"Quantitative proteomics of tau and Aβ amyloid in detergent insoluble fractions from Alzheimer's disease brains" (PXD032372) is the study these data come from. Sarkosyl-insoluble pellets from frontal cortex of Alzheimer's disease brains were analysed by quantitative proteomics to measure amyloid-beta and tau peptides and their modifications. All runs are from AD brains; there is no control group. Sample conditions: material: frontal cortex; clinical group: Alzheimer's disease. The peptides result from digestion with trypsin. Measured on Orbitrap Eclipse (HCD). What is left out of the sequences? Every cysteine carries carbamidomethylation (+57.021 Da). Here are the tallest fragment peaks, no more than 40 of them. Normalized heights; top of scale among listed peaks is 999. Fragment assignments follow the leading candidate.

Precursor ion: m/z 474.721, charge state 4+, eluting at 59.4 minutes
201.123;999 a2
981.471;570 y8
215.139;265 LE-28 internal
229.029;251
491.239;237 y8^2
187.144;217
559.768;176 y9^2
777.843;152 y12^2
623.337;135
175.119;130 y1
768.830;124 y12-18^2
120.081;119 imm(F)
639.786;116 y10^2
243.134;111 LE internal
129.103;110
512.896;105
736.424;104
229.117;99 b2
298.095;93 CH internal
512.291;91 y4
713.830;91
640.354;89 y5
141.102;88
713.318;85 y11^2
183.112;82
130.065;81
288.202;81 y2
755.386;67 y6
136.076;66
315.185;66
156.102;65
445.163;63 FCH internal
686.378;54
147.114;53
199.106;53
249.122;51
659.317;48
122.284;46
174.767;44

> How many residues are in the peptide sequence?
15 amino acid residues.

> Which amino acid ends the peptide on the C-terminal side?
Arginine, symbol R.

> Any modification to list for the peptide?
No, none.

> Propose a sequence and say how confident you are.
DILEFCHPEDQSHLR
Probability correct: 99%